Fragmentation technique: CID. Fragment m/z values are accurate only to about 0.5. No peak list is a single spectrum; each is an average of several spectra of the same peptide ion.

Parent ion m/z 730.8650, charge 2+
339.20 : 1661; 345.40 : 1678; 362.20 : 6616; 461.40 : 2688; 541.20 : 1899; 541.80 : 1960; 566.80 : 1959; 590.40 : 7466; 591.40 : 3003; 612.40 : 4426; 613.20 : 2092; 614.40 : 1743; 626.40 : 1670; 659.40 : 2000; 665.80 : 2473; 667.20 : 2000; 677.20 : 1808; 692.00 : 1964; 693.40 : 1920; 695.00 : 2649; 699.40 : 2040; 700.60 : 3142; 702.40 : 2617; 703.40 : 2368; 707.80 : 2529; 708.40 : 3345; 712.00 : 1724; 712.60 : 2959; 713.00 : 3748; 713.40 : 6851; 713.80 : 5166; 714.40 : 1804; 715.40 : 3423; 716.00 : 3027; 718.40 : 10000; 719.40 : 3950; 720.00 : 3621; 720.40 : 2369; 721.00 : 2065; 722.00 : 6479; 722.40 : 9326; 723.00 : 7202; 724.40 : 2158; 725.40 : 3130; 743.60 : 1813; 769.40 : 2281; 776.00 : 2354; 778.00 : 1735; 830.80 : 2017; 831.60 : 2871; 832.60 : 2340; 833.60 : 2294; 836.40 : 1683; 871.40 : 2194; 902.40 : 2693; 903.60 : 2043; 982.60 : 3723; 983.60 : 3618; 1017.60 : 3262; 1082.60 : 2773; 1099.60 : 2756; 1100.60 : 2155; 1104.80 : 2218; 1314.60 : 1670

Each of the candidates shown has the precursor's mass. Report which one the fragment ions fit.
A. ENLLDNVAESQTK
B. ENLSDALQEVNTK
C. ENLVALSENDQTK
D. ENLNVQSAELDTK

Option B: ENLSDALQEVNTK. Compare the matched b and y ions: 3 for A, 12 for B, 2 for C and 2 for D.

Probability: 99%
Identified fragments: 718.40 [y6], 590.40 [y5], 362.20 [y3], 722.00 [parent-H2O++], 719.40 [y6 13C], 1017.60 [y9], 725.40 [b7-H2O], 591.40 [y5 13C], 831.60 [y7], 1082.60 [b10-NH3], 1099.60 [b10], 461.40 [y4], 871.40 [b8], 1100.60 [b10 13C], 541.20 [b5-H2O], 1314.60 [b12], 339.20 [b3-H2O]